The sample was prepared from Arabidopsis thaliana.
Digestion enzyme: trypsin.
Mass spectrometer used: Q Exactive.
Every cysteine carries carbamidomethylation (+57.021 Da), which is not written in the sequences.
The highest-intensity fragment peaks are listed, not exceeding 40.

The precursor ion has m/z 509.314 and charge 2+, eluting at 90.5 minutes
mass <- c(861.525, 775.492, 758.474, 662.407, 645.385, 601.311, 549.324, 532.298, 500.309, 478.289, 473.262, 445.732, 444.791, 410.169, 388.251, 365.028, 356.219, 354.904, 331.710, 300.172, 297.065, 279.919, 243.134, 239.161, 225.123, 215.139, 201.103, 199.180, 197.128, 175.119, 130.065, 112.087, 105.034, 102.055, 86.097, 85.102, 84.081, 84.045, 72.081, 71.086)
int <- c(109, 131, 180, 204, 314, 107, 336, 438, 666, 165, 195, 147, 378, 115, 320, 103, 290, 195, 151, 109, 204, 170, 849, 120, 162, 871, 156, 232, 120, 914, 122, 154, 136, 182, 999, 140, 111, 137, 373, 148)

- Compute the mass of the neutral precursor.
  1016.613 Da, the result of (m/z minus 1.00728) times 2.

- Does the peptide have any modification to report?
  None to report.

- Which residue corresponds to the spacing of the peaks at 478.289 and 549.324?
  The gap is 71.035, which matches alanine (A), residue mass 71.037.

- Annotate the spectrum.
  175.119 is y1; 478.289 is y3; 549.324 is y4; 662.407 is y5; 331.710 is y5++; 775.492 is y6; 388.251 is y6++; 444.791 is y7++; 243.134 is b2; 356.219 is b3; 532.298 is y4-NH3; 645.385 is y5-NH3; 758.474 is y6-NH3; 225.123 is b2-H2O; 102.055 is a1; 215.139 is a2; 500.309 is parent-H2O++; 84.045 is imm E-H2O; 86.097 is imm L/I; 112.087 is imm R-NH3

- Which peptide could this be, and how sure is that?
  * ELLIAFRR (0.99)